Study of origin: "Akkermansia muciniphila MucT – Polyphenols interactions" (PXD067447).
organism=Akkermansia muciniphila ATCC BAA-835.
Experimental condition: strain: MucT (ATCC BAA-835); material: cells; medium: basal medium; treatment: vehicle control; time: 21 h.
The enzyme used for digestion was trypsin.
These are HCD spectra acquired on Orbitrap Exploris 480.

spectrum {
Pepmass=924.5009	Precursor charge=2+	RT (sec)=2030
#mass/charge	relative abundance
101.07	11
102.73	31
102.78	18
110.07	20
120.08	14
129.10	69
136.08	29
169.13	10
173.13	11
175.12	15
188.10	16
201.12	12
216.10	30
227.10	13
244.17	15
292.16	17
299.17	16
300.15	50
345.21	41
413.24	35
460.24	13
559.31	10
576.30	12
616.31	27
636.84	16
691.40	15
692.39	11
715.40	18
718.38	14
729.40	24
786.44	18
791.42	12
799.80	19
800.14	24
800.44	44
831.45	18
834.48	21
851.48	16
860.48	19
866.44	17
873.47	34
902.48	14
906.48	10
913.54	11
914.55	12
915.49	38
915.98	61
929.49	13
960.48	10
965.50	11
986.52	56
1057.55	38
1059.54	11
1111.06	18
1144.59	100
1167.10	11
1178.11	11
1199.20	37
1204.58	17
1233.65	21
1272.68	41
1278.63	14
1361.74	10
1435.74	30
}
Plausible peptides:
  ADILYKSAWAIAQAGNR 0.90
Chemical formula: C83H130N24O24
Calculated mass: 1846.9690 Da
Mass error: +9.9 ppm
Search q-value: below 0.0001
Observed mass: 1846.987 Da
Fragment matches: 101.07 = immonium Q; 136.08 = immonium Y; 175.12 = y1; 292.16 = internal YK; 300.15 = b3; 413.24 = b4; 576.30 = b5; 616.31 = y6; 636.84 = y12(2+); 718.38 = y13(2+); 729.40 = y7; 791.42 = b7; 800.44 = y8; 831.45 = y15(2+); 915.49 = precursor-H2O(2+); 915.98 = precursor-NH3(2+); 986.52 = y9; 1057.55 = y10; 1144.59 = y11; 1272.68 = y12; 1435.74 = y13
Another precursor seems to contribute: NTAEGYNVATDKYEDLLSAGVVDPTK, 3+, precursor 924.12. Ions: 216.10 = b2; 345.21 = y3; 460.24 = y4; 559.31 = y5; 715.40 = y7; 786.44 = y8; 873.47 = y9